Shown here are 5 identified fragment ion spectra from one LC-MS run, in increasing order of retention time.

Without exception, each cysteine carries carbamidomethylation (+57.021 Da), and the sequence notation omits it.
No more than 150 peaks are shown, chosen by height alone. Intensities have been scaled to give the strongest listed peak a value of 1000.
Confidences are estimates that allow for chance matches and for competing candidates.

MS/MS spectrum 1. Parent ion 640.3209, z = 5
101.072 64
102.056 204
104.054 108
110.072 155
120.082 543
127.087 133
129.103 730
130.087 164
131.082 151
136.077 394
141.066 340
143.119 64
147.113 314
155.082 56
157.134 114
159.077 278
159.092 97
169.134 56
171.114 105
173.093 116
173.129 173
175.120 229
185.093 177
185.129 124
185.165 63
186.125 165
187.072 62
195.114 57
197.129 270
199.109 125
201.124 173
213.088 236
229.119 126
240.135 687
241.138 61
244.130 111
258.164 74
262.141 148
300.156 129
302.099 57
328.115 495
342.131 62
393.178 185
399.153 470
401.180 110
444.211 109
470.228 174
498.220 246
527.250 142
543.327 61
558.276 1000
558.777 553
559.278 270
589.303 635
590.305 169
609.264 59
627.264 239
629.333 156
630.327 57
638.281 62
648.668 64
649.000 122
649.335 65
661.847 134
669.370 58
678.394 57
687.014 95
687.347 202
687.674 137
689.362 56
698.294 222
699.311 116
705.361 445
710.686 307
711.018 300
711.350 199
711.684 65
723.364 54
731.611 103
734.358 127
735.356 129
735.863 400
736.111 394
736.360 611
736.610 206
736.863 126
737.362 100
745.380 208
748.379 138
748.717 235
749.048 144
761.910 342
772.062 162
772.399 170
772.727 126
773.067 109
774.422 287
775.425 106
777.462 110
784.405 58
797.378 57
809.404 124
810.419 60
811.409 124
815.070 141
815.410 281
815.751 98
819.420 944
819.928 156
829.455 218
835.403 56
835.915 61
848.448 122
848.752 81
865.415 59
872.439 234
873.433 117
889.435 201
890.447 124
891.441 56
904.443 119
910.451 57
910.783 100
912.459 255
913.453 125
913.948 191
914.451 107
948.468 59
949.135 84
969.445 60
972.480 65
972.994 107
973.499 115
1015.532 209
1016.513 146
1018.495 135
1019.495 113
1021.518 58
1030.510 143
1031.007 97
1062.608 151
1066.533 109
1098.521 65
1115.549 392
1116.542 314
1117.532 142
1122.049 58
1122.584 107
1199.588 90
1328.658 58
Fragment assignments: E immonium 102.06 | M immonium 104.05 | y1-H2O 129.10 | y1-NH3 130.09 | a2 131.08 | b2-H2O 141.07 | y1 147.11 | b2 159.08 | b3-H2O 240.14 | b3-H2O iso1 241.14 | y2-H2O 244.13 | y2 262.14 | int AVE 300.16 | int DDA 302.10 | int PDD 328.12 | int DPE 342.13 | y3 393.18 | int PDDA 399.15 | int KEAD 444.21 | b5 470.23 | int PDDAV 498.22 | int PEDGK 527.25 | y10++ 558.28 | y10++ iso1 558.78 | y10++ iso2 559.28 | y5 589.30 | y5 iso1 590.31 | int PDDAVE 627.26 | b7-H2O 638.28 | y18+++ 648.67 | y18+++ iso1 649.00 | y18+++ iso2 649.34 | y19+++ 687.01 | y19+++ iso1 687.35 | y20+++ 710.69 | y20+++ iso1 711.02 | y20+++ iso2 711.35 | y20+++ iso3 711.68 | y21+++ 748.38 | y21+++ iso1 748.72 | y21+++ iso2 749.05 | y22+++ 772.06 | y22+++ iso1 772.40 | y22+++ iso2 772.73 | y22+++ iso3 773.07 | y7 774.42 | y7 iso1 775.43 | b17-H2O++ 811.41 | y23+++ 815.07 | y23+++ iso1 815.41 | y23+++ iso2 815.75 | y15-NH3++ 835.40 | y16++ 872.44 | y8 889.44 | y8 iso1 890.45 | y27+++ 948.47 | y18++ 972.48 | y9 1018.50 | y9 iso1 1019.50 | prec+++ 1066.53 | y10-NH3 1098.52 | y10 1115.55 | y10 iso1 1116.54
Likeliest peptide: GTVPDDAVEALADSLGKKEADPEDGKPVMDK
Estimated probability: 99%

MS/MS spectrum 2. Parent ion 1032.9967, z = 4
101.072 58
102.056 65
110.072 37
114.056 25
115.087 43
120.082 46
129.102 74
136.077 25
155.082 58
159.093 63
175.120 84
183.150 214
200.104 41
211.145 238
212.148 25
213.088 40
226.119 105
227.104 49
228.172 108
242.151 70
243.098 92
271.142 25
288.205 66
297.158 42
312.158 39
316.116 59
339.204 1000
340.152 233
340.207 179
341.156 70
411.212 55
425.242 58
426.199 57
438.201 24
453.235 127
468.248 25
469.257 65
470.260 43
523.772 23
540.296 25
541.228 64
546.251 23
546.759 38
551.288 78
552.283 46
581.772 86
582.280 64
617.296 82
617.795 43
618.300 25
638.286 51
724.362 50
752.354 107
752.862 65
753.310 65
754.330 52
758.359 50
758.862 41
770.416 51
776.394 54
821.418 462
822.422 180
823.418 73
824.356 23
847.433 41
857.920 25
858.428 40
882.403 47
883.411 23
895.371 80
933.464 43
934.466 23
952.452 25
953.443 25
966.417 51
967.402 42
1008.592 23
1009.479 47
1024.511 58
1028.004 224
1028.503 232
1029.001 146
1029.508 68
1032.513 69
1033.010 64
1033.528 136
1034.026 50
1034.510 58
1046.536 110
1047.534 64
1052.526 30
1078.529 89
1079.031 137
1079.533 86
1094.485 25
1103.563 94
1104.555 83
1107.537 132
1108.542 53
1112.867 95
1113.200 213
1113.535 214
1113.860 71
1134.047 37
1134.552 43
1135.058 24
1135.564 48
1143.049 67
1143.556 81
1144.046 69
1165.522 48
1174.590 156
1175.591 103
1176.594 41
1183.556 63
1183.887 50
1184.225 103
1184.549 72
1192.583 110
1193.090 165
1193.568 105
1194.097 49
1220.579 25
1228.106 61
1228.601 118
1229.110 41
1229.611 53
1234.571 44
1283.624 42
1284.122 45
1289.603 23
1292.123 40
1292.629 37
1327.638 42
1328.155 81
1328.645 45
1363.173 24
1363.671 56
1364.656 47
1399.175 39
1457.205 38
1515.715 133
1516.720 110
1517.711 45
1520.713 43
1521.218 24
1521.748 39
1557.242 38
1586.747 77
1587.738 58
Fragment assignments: Q immonium 101.07 | E immonium 102.06 | b1 114.06 | Y immonium 136.08 | W immonium 159.09 | y1 175.12 | int GAA 200.10 | int PGA 226.12 | b2 243.10 | int AAQ 271.14 | y2 288.21 | int PGAA 297.16 | a3 312.16 | int AED 316.12 | int PLQ 339.20 | b3 340.15 | int PLQ iso1 340.21 | b3 iso1 341.16 | y7++ 411.21 | a4 425.24 | int PGAAE 426.20 | int QPDP 438.20 | b4 453.24 | int EPLQ 468.25 | int PGWK 469.26 | int PGWK iso1 470.26 | y9++ 523.77 | int PGWKA 540.30 | int PGAAED 541.23 | int PLQPD 551.29 | y10++ 552.28 | y6 724.36 | y14++ 758.36 | y14++ iso1 758.86 | y7 821.42 | y7 iso1 822.42 | y7 iso2 823.42 | y16++ 857.92 | y16++ iso1 858.43 | y19++ 1028.00 | y19++ iso1 1028.50 | y19++ iso2 1029.00 | y19++ iso3 1029.51 | y9 1046.54 | y9 iso1 1047.53 | y20++ 1078.53 | y20++ iso1 1079.03 | y20++ iso2 1079.53 | y10 1103.56 | y33+++ 1112.87 | y33+++ iso1 1113.20 | y33+++ iso2 1113.54 | y33+++ iso3 1113.86 | y21-H2O++ 1134.05 | y21-H2O++ iso1 1134.55 | y21-H2O++ iso2 1135.06 | y21-H2O++ iso3 1135.56 | y21++ 1143.05 | y21++ iso1 1143.56 | y11 1174.59 | y11 iso1 1175.59 | y11 iso2 1176.59 | y35+++ 1183.56 | y35+++ iso1 1183.89 | y35+++ iso2 1184.23 | y22++ 1192.58 | y22++ iso1 1193.09 | y23++ 1228.11 | y23++ iso1 1228.60 | y23++ iso2 1229.11 | y23++ iso3 1229.61 | y24-NH3++ 1283.62 | y24-NH3++ iso1 1284.12 | y12 1289.60 | y24++ 1292.12 | y24++ iso1 1292.63 | y25++ 1327.64 | y26++ 1363.17 | y26++ iso1 1363.67 | y14 1515.72 | y14 iso1 1516.72 | y14 iso2 1517.71 | y29++ 1520.71 | y29++ iso1 1521.22 | y15 1586.75 | y15 iso1 1587.74
Likeliest peptide: [Acetyl]-AEPLQPDPGAAEDAAAQAVETPGWKAPEDAGPQPGSYEIR
Estimated probability: 99%

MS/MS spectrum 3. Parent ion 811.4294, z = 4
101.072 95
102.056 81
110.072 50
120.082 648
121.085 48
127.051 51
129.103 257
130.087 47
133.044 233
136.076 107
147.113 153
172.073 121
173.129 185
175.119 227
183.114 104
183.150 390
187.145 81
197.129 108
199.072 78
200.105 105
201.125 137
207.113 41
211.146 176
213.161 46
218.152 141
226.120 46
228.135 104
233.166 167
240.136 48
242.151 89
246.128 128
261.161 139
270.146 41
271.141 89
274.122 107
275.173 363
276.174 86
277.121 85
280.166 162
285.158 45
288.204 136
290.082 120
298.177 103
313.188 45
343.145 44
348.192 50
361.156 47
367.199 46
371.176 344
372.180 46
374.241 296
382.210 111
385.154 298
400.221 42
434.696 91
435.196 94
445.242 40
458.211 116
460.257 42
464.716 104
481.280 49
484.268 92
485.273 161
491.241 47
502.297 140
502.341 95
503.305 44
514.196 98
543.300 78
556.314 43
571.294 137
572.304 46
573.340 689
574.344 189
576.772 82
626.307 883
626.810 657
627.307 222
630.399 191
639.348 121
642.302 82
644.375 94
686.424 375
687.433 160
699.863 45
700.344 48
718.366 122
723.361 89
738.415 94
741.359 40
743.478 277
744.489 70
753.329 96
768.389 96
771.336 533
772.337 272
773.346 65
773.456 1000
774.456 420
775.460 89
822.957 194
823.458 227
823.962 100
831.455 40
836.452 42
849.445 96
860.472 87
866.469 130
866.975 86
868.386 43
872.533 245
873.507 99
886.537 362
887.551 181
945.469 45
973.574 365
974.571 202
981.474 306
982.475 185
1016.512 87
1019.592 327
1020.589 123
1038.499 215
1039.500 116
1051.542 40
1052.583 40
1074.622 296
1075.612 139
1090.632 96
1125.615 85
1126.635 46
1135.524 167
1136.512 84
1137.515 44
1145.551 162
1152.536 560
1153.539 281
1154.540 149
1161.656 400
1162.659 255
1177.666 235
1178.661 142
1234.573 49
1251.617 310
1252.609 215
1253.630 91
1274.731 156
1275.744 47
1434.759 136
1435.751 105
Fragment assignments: Q immonium 101.07 | E immonium 102.06 | F immonium 120.08 | F immonium iso1 121.09 | y1-H2O 129.10 | y1-NH3 130.09 | C(cam) immonium 133.04 | y1 147.11 | int GN 172.07 | int PL-CO 183.15 | a2 197.13 | int AQ 200.11 | y2-NH3 201.13 | b2-H2O 207.11 | int PL 211.15 | int VL 213.16 | y2 218.15 | int QV 228.14 | int LF-CO 233.17 | int LC-CO 246.13 | int LF 261.16 | int GNV 271.14 | int LC 274.12 | y3 275.17 | y3 iso1 276.17 | int SPI-H2O 280.17 | int LGN 285.16 | int CE 290.08 | int SPI 298.18 | int LAQ 313.19 | int CLS-H2O 343.15 | int LFS 348.19 | int CLS 361.16 | int PIC 371.18 | int PIC iso1 372.18 | y4 374.24 | int PLGN 382.21 | b3 385.15 | int SLAQ 400.22 | b7++ 434.70 | b7++ iso1 435.20 | int SPIC 458.21 | int PLGNV 481.28 | y5-NH3 485.27 | b8++ 491.24 | y5 502.30 | y5 iso1 503.31 | b4 514.20 | y6-NH3 556.31 | int PICLS 571.29 | y6 573.34 | y6 iso1 574.34 | b10++ 576.77 | b11++ 626.31 | b11++ iso1 626.81 | b11++ iso2 627.31 | b5 642.30 | y7 686.42 | y7 iso1 687.43 | b6-H2O 753.33 | b6 771.34 | b6 iso1 772.34 | b6 iso2 773.35 | y8 773.46 | y8 iso1 774.46 | y8 iso2 775.46 | y16++ 822.96 | y16++ iso1 823.46 | y16++ iso2 823.96 | y17++ 866.47 | y17++ iso1 866.98 | b7 868.39 | y9 886.54 | y10 973.57 | y10 iso1 974.57 | b8 981.47 | b8 iso1 982.48 | b9 1038.50 | b9 iso1 1039.50 | y11 1074.62 | b10-NH3 1135.52 | b10 1152.54 | b10 iso1 1153.54 | b10 iso2 1154.54 | y12 1161.66 | y12 iso1 1162.66 | b11-NH3 1234.57 | b11 1251.62 | y13 1274.73 | y13 iso1 1275.74 | y14 1434.76 | y14 iso1 1435.75
Likeliest peptide: [Gln->pyro-Glu]-QLCEKEPLGNVLFSPICLSTSLSLAQVGAK
Estimated probability: 99%

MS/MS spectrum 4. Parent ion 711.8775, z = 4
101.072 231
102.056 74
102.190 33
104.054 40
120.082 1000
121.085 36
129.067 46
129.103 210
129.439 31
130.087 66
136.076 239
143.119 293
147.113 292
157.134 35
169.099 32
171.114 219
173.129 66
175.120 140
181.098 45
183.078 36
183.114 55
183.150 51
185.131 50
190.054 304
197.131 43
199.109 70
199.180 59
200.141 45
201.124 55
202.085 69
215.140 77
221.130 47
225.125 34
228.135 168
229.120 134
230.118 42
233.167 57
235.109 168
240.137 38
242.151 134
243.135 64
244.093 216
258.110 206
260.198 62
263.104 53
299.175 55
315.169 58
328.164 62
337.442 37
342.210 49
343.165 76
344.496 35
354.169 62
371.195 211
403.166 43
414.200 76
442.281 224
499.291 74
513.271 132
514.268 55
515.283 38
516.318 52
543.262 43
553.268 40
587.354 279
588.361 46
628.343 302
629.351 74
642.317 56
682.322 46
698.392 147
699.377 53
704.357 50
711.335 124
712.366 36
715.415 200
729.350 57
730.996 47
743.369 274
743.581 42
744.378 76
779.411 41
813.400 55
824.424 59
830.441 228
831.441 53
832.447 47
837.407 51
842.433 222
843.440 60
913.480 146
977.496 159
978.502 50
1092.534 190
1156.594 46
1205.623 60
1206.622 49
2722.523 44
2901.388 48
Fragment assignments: Q immonium 101.07 | E immonium 102.06 | F immonium 120.08 | F immonium iso1 121.09 | y1-H2O 129.10 | y1-NH3 130.09 | a2 143.12 | y1 147.11 | b2 171.11 | int SL-CO 173.13 | int SL-H2O 183.11 | int VQ-CO 200.14 | int SL 201.12 | int SN 202.09 | int EI-CO 215.14 | int EI-H2O 225.13 | int VQ 228.14 | int VE 229.12 | int DF-CO 235.11 | int IQ 242.15 | int EI 243.14 | int QD 244.09 | int QE 258.11 | y2 260.20 | int DF 263.10 | b3 299.18 | int LSN 315.17 | int QAQ 328.16 | int VQD 343.17 | int IQE 371.20 | b4 414.20 | y4-NH3 499.29 | b5 513.27 | y4 516.32 | y5 587.35 | y5 iso1 588.36 | b6 642.32 | y6-NH3 698.39 | y6 715.42 | b7 729.35 | y13-H2O++ 779.41 | b8-H2O 824.42 | y7 830.44 | y7 iso1 831.44 | y7 iso2 832.45 | b8 842.43 | b8 iso1 843.44 | y8 977.50 | y8 iso1 978.50 | y9 1092.53 | b11 1156.59 | y10 1205.62 | y10 iso1 1206.62
Likeliest peptide: AVQDVESLSNLIQEILDFDQAQQIK
Estimated probability: 99%

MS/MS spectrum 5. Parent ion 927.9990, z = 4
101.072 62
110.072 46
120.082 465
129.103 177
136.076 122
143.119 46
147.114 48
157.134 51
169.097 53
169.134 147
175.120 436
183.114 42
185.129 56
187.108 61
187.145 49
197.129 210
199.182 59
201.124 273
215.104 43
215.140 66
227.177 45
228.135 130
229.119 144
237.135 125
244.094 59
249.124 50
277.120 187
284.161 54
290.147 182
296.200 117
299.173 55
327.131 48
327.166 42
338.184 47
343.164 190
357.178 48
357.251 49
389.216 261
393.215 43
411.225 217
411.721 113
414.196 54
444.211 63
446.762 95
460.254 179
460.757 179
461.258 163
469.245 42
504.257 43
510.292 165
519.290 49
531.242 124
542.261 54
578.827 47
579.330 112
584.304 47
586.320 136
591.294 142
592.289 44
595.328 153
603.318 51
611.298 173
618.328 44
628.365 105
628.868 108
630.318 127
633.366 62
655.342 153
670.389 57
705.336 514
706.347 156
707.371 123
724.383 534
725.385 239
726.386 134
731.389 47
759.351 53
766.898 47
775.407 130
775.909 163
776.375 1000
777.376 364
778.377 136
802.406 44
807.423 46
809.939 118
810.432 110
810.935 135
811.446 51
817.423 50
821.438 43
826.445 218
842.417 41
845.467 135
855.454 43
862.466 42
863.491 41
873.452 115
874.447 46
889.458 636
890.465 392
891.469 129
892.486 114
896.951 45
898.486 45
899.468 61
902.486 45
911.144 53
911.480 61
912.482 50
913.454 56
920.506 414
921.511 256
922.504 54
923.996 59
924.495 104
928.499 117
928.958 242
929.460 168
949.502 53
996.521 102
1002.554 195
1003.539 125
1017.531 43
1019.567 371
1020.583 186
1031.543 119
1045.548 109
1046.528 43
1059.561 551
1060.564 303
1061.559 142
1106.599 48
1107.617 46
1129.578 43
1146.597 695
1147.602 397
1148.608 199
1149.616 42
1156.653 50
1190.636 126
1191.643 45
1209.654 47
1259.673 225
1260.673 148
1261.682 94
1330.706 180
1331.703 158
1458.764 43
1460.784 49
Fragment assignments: Q immonium 101.07 | H immonium 110.07 | F immonium 120.08 | int AI-CO 157.13 | int VS-H2O 169.10 | int PV-CO 169.13 | y1 175.12 | int IS-H2O 183.11 | int AI 185.13 | int VS 187.11 | int TL-CO 187.15 | int PV 197.13 | int LL-CO 199.18 | int IS 201.12 | int DV 215.10 | int TL 215.14 | int LL 227.18 | int LN 228.14 | b2 237.14 | int GAD 244.09 | y2 290.15 | int PVV 296.20 | int VQA 299.17 | b3 338.18 | int LND 343.16 | int LGAD 357.18 | y3 389.22 | b7++ 411.23 | int TLND 444.21 | y4 460.25 | b8++ 460.76 | b8++ iso1 461.26 | b9++ 510.29 | y5 591.29 | b11-H2O++ 595.33 | b5 611.30 | y6 705.34 | b6 724.38 | b6 iso1 725.39 | b6 iso2 726.39 | y7-NH3 759.35 | b14-NH3++ 766.90 | b14++ 775.41 | b14++ iso1 775.91 | y7 776.38 | y7 iso1 777.38 | y7 iso2 778.38 | b7 821.44 | y8 889.46 | y8 iso1 890.47 | y8 iso2 891.47 | b16++ 898.49 | b8-H2O 902.49 | b8 920.51 | b8 iso1 921.51 | y9 1002.55 | b9 1019.57 | y10 1059.56 | y10 iso1 1060.56 | y10 iso2 1061.56 | b10 1106.60 | y11-NH3 1129.58 | y11 1146.60 | y11 iso1 1147.60 | y11 iso2 1148.61 | y11 iso3 1149.62 | y12 1259.67 | y12 iso1 1260.67 | y12 iso2 1261.68 | y13 1330.71 | y13 iso1 1331.70 | y14 1458.76
Likeliest peptide: VHTLCLPVVSTLNDVFLGADVQAISGLLANMAVDR
Estimated probability: 99%

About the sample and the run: The sample was sourced from Homo sapiens. Recorded for this sample: material: cell line; strain: OVCA433. Proteolysis: trypsin. Ions fragmented via HCD.